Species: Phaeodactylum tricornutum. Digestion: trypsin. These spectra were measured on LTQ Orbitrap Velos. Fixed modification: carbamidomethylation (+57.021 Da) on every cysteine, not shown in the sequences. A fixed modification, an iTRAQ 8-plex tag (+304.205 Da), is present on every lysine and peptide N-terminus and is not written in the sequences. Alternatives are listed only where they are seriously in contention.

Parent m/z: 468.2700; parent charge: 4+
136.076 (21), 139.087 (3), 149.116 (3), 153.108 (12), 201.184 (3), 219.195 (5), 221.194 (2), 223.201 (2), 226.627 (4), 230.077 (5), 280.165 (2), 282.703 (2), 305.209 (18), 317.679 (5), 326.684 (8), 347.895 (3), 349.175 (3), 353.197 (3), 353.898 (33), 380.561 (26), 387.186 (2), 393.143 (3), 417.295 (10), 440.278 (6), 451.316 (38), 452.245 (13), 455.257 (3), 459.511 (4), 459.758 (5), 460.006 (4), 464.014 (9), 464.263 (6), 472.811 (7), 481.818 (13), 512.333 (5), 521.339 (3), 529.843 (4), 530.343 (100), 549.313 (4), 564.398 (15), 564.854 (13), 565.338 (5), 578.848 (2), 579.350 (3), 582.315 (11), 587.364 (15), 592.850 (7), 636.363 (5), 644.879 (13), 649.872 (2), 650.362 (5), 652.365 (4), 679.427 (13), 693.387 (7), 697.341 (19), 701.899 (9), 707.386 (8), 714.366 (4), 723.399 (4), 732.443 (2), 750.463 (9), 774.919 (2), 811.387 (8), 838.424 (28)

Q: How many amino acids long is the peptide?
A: 10 residues long.

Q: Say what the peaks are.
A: y1 +K at 451.316; y4(2+) +LLR at 417.295; y5(2+) +E at 481.818; y6(2+) +P at 530.343; y6(3+) at 353.898; y7(2+) +N at 587.364; y8(2+) +D at 644.879; y9(2+) +N at 701.899; b2 +YN at 582.315; b3 +D at 697.341; b4 +N at 811.387; y5-H2O(2+) at 472.811; y6-H2O(2+) at 521.339; y7-NH3(2+) at 578.848; y8-NH3(2+) at 636.363; y9-NH3(2+) at 693.387; a1 at 440.278; parent-NH3(4+) at 464.014; internal ND at 230.077; Y immonium at 136.076; tag ion at 305.209; parent-NH3(4+) isotope at 464.263; y7-NH3(2+) isotope at 579.350

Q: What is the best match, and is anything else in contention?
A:
1. YNDNPELLRK (95%)